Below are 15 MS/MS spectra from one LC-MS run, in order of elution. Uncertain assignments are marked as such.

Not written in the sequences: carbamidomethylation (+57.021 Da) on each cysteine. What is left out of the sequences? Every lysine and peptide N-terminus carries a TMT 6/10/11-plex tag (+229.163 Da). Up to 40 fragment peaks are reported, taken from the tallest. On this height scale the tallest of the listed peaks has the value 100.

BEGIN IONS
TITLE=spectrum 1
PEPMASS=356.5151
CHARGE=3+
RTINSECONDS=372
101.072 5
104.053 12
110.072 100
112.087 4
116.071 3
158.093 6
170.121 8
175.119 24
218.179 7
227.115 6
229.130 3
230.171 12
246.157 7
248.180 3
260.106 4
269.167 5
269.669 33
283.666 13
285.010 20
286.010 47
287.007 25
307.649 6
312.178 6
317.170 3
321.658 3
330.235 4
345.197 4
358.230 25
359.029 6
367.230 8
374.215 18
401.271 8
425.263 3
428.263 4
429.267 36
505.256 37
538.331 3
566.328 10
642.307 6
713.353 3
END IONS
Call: unassigned
Measured neutral mass: 1066.523 Da

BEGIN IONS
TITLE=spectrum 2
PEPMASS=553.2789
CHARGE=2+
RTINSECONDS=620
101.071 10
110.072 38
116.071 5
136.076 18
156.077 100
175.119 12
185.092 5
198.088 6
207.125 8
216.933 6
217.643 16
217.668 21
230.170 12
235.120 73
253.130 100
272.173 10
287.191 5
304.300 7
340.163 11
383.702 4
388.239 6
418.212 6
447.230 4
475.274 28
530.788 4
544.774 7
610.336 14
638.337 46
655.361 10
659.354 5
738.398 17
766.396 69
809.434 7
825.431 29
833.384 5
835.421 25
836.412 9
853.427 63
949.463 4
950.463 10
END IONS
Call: GTSYQSPH
Estimated confidence: 0.99
Other possibilities: none close
Molecular formula: C45[13C]4H73N12[15N]O16
Share of listed intensity explained: 79%
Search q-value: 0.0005
Measured neutral mass: 1104.543 Da
Cleavage: one end was not made by the enzyme
Peak identities: 156.077 (y1), 253.130 (y2), 340.163 (y3), 287.191 (b1), 388.239 (b2), 475.274 (b3), 638.337 (b4), 766.396 (b5), 853.427 (b6), 235.120 (y2-18), 835.421 (b6-18), 738.398 (a5), 825.431 (a6), 185.092 (int(SP)), 101.071 (imm(Q)), 110.072 (imm(H)), 136.076 (imm(Y)), 230.170 (intact tag)

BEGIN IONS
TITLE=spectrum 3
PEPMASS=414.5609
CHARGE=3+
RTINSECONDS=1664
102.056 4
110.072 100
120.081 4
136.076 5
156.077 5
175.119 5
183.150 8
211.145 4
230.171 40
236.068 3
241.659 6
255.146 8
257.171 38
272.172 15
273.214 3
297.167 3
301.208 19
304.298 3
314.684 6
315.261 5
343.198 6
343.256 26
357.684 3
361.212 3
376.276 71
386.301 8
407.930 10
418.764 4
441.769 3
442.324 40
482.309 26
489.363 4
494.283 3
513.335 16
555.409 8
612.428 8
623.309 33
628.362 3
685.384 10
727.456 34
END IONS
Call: MFDHPIPR
Estimated confidence: 0.98
Other possibilities: none close
Molecular formula: C54[13C]4H89N14[15N]O13S
Share of listed intensity explained: 40%
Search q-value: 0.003
Measured neutral mass: 1240.661 Da
Cleavage: one end was not made by the enzyme
Peak identities: 175.119 (y1), 272.172 (y2), 482.309 (y4), 241.659 (y4^2), 361.212 (b1), 623.309 (b3), 255.146 (y2-17), 110.072 (imm(H)), 120.081 (imm(F)), 230.171 (intact tag)

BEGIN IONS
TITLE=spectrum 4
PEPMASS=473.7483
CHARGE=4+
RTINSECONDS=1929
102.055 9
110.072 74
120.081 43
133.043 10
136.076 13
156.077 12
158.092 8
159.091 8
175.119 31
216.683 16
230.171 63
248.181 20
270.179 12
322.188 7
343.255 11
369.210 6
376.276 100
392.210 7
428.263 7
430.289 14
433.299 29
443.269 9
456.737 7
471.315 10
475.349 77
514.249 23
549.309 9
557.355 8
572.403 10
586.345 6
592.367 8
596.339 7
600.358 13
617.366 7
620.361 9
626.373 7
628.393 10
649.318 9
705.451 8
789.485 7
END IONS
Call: ISHSEEDCLS[-18.0106]FK
Estimated confidence: 0.85
Other possibilities: something unlisted - 0.15
Molecular formula: C77[13C]8H132N18[15N]2O26S
Share of listed intensity explained: 51%
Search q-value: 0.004
Measured neutral mass: 1890.964 Da
Peak identities: 376.276 (y1), 592.367 (y3), 705.451 (y4), 343.255 (b1), 430.289 (b2), 392.210 (b5^2), 456.737 (b6^2), 514.249 (b7^2), 102.055 (imm(E)), 110.072 (imm(H)), 120.081 (imm(F)), 133.043 (imm(C(cam))), 230.171 (intact tag)

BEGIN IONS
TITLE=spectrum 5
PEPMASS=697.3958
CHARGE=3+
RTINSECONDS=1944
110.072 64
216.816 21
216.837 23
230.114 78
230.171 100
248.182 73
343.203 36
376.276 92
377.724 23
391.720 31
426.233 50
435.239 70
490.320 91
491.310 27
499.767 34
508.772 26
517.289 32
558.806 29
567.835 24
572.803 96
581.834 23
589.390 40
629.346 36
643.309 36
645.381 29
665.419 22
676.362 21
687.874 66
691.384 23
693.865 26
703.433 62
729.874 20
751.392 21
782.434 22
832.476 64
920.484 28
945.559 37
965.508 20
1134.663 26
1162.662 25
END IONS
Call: IQSSHSFQLENVNK at M+1
Estimated confidence: 0.90
Other possibilities: none close
Molecular formula: C86[13C]8H151N23[15N]2O28
Share of listed intensity explained: 60%
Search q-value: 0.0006
Measured neutral mass: 2089.166 Da (M+1 peak)
Peak identities: 376.276 (y1), 490.320 (y2), 589.390 (y3), 703.433 (y4), 832.476 (y5), 945.559 (y6), 645.381 (b4), 782.434 (b5), 391.720 (b5^2), 435.239 (b6^2), 508.772 (b7^2), 572.803 (b8^2), 629.346 (b9^2), 693.865 (b10^2), 426.233 (b6-18^2), 499.767 (b7-18^2), 691.384 (precursor-17^3), 110.072 (imm(H)), 230.171 (intact tag)

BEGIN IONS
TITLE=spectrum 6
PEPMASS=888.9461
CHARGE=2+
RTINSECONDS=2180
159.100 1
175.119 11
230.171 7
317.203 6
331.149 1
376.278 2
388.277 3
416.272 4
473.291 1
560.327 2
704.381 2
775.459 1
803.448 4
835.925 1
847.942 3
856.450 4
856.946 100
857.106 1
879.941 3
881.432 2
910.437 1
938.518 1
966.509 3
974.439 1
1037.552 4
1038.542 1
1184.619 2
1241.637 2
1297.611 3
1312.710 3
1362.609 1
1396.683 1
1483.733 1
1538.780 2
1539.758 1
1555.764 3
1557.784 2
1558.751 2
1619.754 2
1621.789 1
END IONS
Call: SVGSGSVYAFGVM[+15.9949]DR
Estimated confidence: 0.99
Other possibilities: none close
Molecular formula: C74[13C]4H122N19[15N]O25S
Share of listed intensity explained: 80%
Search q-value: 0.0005
Measured neutral mass: 1775.878 Da
Cleavage: one end was not made by the enzyme
Peak identities: 175.119 (y1), 974.439 (y8), 317.203 (b1), 416.272 (b2), 473.291 (b3), 560.327 (b4), 704.381 (b6), 803.448 (b7), 966.509 (b8), 1037.552 (b9), 1184.619 (b10), 1241.637 (b11), 1396.683 (y14-64), 1538.780 (b14-64), 388.277 (a2), 938.518 (a8), 856.946 (precursor-64^2), 879.941 (precursor-18^2), 230.171 (intact tag)

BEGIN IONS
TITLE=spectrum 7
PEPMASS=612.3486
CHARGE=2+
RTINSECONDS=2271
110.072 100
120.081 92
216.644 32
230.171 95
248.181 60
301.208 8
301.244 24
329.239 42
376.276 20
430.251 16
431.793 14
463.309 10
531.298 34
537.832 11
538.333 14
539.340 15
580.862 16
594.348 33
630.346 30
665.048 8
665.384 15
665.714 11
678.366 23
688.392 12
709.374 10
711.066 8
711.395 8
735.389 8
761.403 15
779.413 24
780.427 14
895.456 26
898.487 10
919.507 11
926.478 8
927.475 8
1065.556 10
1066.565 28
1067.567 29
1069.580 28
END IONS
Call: VAT[-18.0106]M[+15.9949]MSK
Estimated confidence: 0.85
Other possibilities: something unlisted - 0.15
Molecular formula: C47[13C]8H96N10[15N]2O14S2
Share of listed intensity explained: 28%
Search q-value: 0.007
Measured neutral mass: 1222.683 Da
Peak identities: 376.276 (y1), 463.309 (y2), 594.348 (y3), 895.456 (y6), 329.239 (b1), 630.346 (b4), 301.244 (a1), 230.171 (intact tag)

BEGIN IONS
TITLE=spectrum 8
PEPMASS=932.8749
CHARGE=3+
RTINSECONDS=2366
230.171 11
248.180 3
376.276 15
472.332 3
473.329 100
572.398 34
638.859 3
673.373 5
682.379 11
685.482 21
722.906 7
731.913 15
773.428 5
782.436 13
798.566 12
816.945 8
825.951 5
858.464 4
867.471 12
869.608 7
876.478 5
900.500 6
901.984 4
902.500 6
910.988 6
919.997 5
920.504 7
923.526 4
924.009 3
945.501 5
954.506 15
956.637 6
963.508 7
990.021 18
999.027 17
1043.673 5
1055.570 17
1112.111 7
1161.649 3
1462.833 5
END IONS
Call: KLEESGSSSVTSTSSALIVPK at M+2
Estimated confidence: 0.99
Other possibilities: none close
Molecular formula: C113[13C]12H215N26[15N]3O41
Share of listed intensity explained: 90%
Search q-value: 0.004
Measured neutral mass: 2795.603 Da (M+2 peak)
Peak identities: 376.276 (y1), 473.329 (y2), 572.398 (y3), 685.482 (y4), 798.566 (y5), 869.608 (y6), 956.637 (y7), 1043.673 (y8), 638.859 (b8^2), 682.379 (b9^2), 731.913 (b10^2), 782.436 (b11^2), 825.951 (b12^2), 876.478 (b13^2), 919.997 (b14^2), 963.508 (b15^2), 999.027 (b16^2), 1055.570 (b17^2), 1112.111 (b18^2), 1161.649 (b19^2), 673.373 (b9-18^2), 722.906 (b10-18^2), 773.428 (b11-18^2), 816.945 (b12-18^2), 867.471 (b13-18^2), 910.988 (b14-18^2), 954.506 (b15-18^2), 990.021 (b16-18^2), 230.171 (intact tag), 920.504 (b14^2 13C)

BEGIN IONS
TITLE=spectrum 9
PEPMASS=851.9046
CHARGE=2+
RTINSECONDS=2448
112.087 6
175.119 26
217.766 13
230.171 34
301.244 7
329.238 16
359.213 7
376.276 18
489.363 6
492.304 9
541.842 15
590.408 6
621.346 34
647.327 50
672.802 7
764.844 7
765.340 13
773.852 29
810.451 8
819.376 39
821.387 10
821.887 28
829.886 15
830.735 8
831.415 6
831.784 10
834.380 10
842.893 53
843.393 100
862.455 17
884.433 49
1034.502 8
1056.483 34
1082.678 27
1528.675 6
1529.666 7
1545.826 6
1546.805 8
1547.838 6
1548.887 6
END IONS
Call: EQFLDGDAWTNR plus a sodium ion in place of a proton (+21.982 Da), site not determined
Estimated confidence: 0.30
Other possibilities: something unlisted - 0.70
Measured neutral mass: 1701.795 Da
Peak identities: 175.119 (y1), 647.327 (y5), 819.376 (y7), 672.802 (y11^2), 359.213 (b1), 884.433 (b5), 1056.483 (b7), 842.893 (precursor-18^2), 843.393 (precursor-17^2), 112.087 (imm(R-17)), 230.171 (intact tag)

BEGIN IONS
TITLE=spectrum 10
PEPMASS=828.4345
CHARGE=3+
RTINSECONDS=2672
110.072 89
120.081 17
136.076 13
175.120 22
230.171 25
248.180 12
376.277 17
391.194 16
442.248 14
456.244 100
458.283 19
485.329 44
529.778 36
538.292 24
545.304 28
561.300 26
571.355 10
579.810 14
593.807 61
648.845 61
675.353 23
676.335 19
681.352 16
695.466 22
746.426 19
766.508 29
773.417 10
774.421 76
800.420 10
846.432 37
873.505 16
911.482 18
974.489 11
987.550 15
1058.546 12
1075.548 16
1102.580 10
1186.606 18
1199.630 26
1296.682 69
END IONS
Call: GTTEGVHFQPPDTLLDAEAVR at M+1
Estimated confidence: 0.99
Other possibilities: none close
Molecular formula: C106[13C]4H173N28[15N]O36
Share of listed intensity explained: 69%
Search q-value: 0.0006
Measured neutral mass: 2482.282 Da (M+1 peak)
Peak identities: 175.120 (y1), 545.304 (y5), 773.417 (y7), 987.550 (y9), 1102.580 (y10), 1199.630 (y11), 1296.682 (y12), 648.845 (y12^2), 675.353 (b5), 774.421 (b6), 911.482 (b7), 456.244 (b7^2), 1058.546 (b8), 529.778 (b8^2), 1186.606 (b9), 593.807 (b9^2), 846.432 (b14-18^2), 746.426 (a6), 110.072 (imm(H)), 120.081 (imm(F)), 230.171 (intact tag)

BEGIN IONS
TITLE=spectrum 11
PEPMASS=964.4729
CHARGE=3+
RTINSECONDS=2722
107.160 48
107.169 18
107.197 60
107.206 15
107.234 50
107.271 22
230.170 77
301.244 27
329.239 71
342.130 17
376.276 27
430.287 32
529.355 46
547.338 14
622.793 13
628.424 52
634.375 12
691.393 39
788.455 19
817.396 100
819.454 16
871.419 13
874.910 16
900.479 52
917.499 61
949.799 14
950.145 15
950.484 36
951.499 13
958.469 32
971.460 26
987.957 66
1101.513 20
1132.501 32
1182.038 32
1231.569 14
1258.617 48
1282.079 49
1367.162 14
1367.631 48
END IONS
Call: VTVVCEPEDYGAVAAEMQGSGNK with a sodium ion in place of a proton (+21.982 Da) (unlocalised)
Estimated confidence: 0.90
Other possibilities: none close
Measured neutral mass: 2890.397 Da
Peak identities: 376.276 (y1), 547.338 (y3), 634.375 (y4), 691.393 (y5), 819.454 (y6), 950.484 (y7), 1101.513 (y8), 817.396 (y14^2), 874.910 (y15^2), 987.957 (y17^2), 1132.501 (y19^2), 1182.038 (y20^2), 1231.569 (y21^2), 1282.079 (y22^2), 329.239 (b1), 430.287 (b2), 529.355 (b3), 628.424 (b4), 788.455 (b5), 917.499 (b6), 1258.617 (b9), 301.244 (a1), 958.469 (precursor-18^3), 342.130 (int(PED)), 230.170 (intact tag)

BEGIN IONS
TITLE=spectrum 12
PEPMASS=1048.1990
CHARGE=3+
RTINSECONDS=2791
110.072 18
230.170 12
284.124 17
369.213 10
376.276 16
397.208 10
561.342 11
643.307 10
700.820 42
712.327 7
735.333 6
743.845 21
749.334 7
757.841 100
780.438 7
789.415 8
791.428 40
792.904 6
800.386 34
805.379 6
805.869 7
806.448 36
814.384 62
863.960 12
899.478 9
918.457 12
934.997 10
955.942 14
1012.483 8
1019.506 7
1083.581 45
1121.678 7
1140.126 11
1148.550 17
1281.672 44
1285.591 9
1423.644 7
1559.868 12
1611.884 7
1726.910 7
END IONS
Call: LGYTQTNVGEALAAVHGSEFSQTTICR at M+3
Estimated confidence: 0.60
Other possibilities: something unlisted - 0.40
Measured neutral mass: 3141.575 Da (M+3 peak)
Peak identities: 1012.483 (y8), 1285.591 (y11), 643.307 (y11^2), 110.072 (imm(H)), 230.170 (intact tag)

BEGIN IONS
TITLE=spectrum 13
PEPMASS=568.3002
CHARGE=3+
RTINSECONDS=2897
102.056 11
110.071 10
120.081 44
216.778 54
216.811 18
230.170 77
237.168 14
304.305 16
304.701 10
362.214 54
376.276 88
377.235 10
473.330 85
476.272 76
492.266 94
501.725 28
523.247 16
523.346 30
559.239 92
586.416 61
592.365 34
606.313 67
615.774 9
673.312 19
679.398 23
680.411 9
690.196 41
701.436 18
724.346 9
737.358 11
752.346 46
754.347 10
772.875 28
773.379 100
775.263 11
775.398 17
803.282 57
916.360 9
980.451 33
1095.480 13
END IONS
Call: FDMELDDLPK plus a sodium ion in place of a proton (+21.982 Da), site not determined
Estimated confidence: 0.90
Other possibilities: none close
Measured neutral mass: 1701.879 Da
Peak identities: 376.276 (y1), 473.330 (y2), 237.168 (y2^2), 586.416 (y3), 362.214 (y4^2), 476.272 (y6^2), 606.313 (y8^2), 377.235 (b1), 492.266 (b2), 752.346 (b4), 980.451 (b6), 102.056 (imm(E)), 120.081 (imm(F)), 230.170 (intact tag)

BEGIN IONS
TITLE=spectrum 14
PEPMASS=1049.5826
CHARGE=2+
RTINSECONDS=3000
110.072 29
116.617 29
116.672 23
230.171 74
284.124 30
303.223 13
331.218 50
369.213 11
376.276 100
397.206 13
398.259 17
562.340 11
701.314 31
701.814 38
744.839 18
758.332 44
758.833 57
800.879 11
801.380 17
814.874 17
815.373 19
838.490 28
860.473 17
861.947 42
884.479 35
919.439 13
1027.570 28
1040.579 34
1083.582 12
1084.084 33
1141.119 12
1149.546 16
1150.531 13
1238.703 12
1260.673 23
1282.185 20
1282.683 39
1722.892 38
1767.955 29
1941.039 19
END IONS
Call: TPAGLQVLNDYLADK with a sodium ion in place of a proton (+21.982 Da) (unlocalised)
Estimated confidence: 0.30
Other possibilities: something unlisted - 0.70
Measured neutral mass: 2097.151 Da
Peak identities: 376.276 (y1), 562.340 (y3), 838.490 (y5), 1767.955 (y14), 884.479 (y14^2), 331.218 (b1), 1260.673 (b10), 1722.892 (b14), 303.223 (a1), 1040.579 (precursor-18^2), 230.171 (intact tag)

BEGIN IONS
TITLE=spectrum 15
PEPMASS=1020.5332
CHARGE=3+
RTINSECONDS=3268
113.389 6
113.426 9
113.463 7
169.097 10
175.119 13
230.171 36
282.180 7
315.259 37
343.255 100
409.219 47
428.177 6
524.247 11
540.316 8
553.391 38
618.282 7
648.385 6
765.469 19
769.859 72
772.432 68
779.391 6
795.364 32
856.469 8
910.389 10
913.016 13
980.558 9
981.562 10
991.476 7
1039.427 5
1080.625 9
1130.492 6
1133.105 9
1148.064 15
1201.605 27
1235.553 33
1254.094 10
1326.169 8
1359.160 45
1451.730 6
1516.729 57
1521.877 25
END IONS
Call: LPIPDSQVLTIDPALPVEDAAEDYAR + a sodium ion in place of a proton (+21.982 Da) (site open)
Estimated confidence: 0.40
Other possibilities: something unlisted - 0.60
Measured neutral mass: 3058.578 Da
Peak identities: 175.119 (y1), 409.219 (y3), 524.247 (y4), 795.364 (y7), 910.389 (y8), 1039.427 (y9), 1235.553 (y11), 618.282 (y11^2), 1516.729 (y14), 1148.064 (y21^2), 1254.094 (y23^2), 1359.160 (y25^2), 343.255 (b1), 553.391 (b3), 765.469 (b5), 980.558 (b7), 315.259 (a1), 169.097 (int(PA)), 282.180 (int(PAL)), 428.177 (int(PDSQ)), 230.171 (intact tag), 981.562 (b7 13C)

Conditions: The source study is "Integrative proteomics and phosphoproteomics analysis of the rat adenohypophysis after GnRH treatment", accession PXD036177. The sample analysed here came from Rattus norvegicus. Sample details: material: adenohypophysis; multiplexed conditions: negative control and GnRH (gonadorelin) treated. Digestion protease: trypsin. The peptide ions were fragmented by HCD; the mass spectrometer was Q Exactive HF.